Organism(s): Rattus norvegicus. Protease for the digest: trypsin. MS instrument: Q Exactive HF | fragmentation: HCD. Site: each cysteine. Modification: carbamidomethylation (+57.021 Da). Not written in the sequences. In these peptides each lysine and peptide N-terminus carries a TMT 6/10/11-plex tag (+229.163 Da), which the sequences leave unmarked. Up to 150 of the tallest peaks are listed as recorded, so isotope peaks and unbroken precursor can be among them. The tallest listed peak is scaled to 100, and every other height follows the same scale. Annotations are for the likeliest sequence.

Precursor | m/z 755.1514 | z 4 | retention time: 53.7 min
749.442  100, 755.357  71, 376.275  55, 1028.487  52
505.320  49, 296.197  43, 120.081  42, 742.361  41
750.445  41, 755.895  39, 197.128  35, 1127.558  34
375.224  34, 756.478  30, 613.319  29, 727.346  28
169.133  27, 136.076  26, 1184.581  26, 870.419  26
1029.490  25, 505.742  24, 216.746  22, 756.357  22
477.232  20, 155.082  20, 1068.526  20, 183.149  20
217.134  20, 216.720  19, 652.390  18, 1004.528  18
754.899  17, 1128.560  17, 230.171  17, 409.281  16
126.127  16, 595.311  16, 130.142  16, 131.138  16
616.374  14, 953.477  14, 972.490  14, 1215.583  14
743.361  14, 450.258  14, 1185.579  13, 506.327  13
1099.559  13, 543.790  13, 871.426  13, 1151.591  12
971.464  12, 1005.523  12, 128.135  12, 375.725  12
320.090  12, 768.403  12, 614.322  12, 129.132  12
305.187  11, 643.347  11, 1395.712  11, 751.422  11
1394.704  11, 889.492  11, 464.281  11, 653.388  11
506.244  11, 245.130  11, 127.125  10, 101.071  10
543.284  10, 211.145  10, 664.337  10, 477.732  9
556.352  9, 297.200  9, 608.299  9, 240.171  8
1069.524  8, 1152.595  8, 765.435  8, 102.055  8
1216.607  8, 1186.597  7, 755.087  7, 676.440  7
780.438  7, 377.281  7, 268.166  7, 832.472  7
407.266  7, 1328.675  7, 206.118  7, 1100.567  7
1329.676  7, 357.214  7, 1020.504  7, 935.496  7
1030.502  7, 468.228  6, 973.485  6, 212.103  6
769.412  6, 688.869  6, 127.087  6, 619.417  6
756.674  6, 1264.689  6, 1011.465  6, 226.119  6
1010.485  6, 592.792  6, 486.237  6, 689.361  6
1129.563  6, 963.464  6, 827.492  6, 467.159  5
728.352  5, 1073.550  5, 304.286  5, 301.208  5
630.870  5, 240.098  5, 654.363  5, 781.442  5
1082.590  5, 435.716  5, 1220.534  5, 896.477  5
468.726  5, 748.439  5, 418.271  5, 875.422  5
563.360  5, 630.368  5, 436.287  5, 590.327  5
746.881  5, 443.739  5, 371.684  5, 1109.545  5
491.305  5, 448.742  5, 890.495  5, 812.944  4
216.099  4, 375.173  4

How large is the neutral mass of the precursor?
Neutral mass: 3016.576 Da; formula: (m/z − 1.00728) × 4.

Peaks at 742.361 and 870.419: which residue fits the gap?
Observed difference: 128.058. Matching residue: glutamine (Q). Residue mass: 128.059.

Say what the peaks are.
  376.275 y1
  505.320 y2
  652.390 y3
  749.442 y4
  375.224 y4^2
  896.477 y5
  448.742 y5^2
  1068.526 y7
  1215.583 y8
  608.299 y8^2
  1328.675 y9
  450.258 b2
  613.319 b3
  742.361 b4
  870.419 b5
  971.464 b6
  1028.487 b7
  1127.558 b8
  1184.581 b9
  1394.704 b11
  832.472 y5-CH4SO
  935.496 y6-H2O
  1004.528 y7-CH4SO
  1151.591 y8-CH4SO
  595.311 b3-H2O
  1010.485 b7-H2O
  1011.465 b7-NH3
  1109.545 b8-H2O
  1099.559 a8
  127.087 int. GP-CO
  155.082 int. GP
  169.133 int. PV-CO
  183.149 int. PL-CO
  197.128 int. PV
  211.145 int. PL
  217.134 int. PF-CO
  245.130 int. PF
  268.166 int. GPL
  296.197 int. PVV
  320.090 int. N[+0.9840]GM[+15.9949]
  407.266 int. PLPV
  409.281 int. LPVV
  467.159 int. FN[+0.9840]GM[+15.9949]
  556.352 int. PVVLF
  619.417 int. PLPVVL
  101.071 immonium Q
  102.055 immonium E
  120.081 immonium F
  136.076 immonium Y
  230.171 cleaved tag
  126.127 reporter ion
  127.125 reporter ion
  128.135 reporter ion
  129.132 reporter ion
  130.142 reporter ion
  131.138 reporter ion
  297.200 int. PVV iso1
  375.725 y4^2 iso1
  377.281 y1 iso1
  506.327 y2 iso1
  614.322 b3 iso1
  653.388 y3 iso1
  743.361 b4 iso1
  750.445 y4 iso1
  871.426 b5 iso1
  1005.523 y7-CH4SO iso1
  1029.490 b7 iso1
  1030.502 b7 iso2
  1069.524 y7 iso1
  1100.567 a8 iso1
  1128.560 b8 iso1
  1129.563 b8 iso2
  1152.595 y8-CH4SO iso1
  1185.579 b9 iso1
  1329.676 y9 iso1
  1395.712 b11 iso1

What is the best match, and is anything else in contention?
GYYEQTGVGPLPVVLFN[+0.9840]GM[+15.9949]PFEK (confident)

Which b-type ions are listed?
b2, b3, b4, b5, b6, b7, b8, b9 and b11.

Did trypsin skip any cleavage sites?
Missed cleavages: none.